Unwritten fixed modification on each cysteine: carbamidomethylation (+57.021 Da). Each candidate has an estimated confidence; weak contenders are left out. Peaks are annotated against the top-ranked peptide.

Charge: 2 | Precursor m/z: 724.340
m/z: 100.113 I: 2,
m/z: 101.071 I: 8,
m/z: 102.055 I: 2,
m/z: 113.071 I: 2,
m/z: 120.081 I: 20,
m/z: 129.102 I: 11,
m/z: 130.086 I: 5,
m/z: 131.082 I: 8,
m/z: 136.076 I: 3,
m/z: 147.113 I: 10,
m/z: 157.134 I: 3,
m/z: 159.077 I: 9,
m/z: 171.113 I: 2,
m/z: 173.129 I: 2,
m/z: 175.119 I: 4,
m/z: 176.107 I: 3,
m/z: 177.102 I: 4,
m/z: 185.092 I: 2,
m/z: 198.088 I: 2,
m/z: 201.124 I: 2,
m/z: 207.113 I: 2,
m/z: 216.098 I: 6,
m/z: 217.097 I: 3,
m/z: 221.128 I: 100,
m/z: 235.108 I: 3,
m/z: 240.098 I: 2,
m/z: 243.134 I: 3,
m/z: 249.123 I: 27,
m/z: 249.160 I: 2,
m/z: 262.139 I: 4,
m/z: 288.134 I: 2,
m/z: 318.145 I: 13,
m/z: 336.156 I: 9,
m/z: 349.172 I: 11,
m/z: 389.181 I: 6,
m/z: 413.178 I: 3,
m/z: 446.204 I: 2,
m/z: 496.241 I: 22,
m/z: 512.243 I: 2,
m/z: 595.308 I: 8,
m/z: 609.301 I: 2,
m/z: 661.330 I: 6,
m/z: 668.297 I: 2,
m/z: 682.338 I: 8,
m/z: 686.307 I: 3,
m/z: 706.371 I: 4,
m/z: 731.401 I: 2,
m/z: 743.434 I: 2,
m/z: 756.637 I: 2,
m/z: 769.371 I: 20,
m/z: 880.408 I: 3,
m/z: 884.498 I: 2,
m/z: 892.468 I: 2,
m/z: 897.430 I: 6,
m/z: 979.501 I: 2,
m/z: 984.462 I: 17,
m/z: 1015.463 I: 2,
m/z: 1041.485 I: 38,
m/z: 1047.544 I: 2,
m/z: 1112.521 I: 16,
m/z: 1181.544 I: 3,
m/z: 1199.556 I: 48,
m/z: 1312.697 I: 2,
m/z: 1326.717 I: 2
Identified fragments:
221.13: a2
1199.56: y12
1041.49: y10
249.12: b2
496.24: y4
120.08: immonium F
769.37: y7
984.46: y9
1112.52: y11
318.15: b3-H2O
349.17: y3
129.10: y1-H2O
147.11: y1
336.16: b3
159.08: SA internal
682.34: y6
595.31: y5
101.07: immonium Q
131.08: SA-CO internal
216.10: SQ internal
389.18: b4-H2O
897.43: y8
130.09: y1-NH3
262.14: y2
1181.54: y12-H2O
880.41: y8-NH3
235.11: FS internal
217.10: FS-H2O internal
207.11: FS-CO internal
512.24: y10-H2O^2
198.09: SQ-H2O internal
446.20: b5-H2O
What it could be: {"TFSAGSQSSVFSDK": "99%"}
Modifications: none
Elemental formula: C62H94N16O24
Calculated mass: 1446.6627 Da
Share of listed intensity explained: 85%
Backbone bonds with an ion: 12 of 13
Protein match: Tyrosine-protein phosphatase non-receptor type 21 (Ptpn21, Q62136)
Precursor neutral mass: 1446.665 Da
Stretches of unproven order: T1-F2

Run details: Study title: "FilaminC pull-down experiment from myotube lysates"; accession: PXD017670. The study covers Homo sapiens and Mus musculus. C2 myotube lysate incubated with Ni-NTA beads carrying His-tagged FLNc d1-3 or d18-21; elution in Laemmli buffer, SDS-PAGE, one band per lane, in-gel tryptic digest; nano-LC (µPAC C18, 1 h gradient) on Q Exactive Plus, HCD. Sample details: strain: C2 myotubes; material: myotube lysate pull-down eluate (gel band). Protein digestion was performed with trypsin. Note that fragments of known charge are reported as if singly charged.